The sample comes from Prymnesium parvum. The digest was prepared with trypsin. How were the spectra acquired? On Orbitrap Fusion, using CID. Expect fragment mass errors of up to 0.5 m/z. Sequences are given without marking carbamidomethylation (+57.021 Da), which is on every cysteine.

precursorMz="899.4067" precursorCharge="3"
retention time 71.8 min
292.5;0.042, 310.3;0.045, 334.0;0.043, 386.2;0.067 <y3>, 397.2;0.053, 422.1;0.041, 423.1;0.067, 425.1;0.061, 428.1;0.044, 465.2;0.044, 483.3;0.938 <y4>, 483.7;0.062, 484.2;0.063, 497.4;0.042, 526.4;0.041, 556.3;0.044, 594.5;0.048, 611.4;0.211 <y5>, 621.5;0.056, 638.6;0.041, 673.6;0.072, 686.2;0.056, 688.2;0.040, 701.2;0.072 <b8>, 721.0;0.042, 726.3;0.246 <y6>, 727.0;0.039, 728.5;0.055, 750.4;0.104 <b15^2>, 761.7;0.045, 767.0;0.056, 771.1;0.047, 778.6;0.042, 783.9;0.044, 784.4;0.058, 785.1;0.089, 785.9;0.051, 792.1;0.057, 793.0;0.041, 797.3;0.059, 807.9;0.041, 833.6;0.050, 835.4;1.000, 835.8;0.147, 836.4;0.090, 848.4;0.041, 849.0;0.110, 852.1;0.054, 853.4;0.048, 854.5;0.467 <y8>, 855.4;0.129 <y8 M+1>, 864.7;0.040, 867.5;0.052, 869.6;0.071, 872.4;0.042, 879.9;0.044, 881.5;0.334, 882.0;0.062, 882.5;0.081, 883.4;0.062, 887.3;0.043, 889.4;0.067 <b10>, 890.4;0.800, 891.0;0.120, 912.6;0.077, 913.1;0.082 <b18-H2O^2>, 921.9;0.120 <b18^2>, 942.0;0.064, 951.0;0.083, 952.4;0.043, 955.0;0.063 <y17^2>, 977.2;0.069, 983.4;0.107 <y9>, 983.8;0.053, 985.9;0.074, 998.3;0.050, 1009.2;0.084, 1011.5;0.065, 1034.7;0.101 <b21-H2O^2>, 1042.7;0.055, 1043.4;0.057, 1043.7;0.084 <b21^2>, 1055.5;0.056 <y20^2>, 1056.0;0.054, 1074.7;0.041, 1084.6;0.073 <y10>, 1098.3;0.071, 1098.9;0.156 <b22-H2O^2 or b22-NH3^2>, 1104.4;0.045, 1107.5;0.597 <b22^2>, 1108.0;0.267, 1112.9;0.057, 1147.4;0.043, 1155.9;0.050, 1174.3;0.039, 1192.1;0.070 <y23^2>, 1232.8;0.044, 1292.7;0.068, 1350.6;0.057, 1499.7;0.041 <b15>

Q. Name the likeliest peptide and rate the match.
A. VDVSADGGSTWHSAELTEGADQPPNR
Est. probability: 99%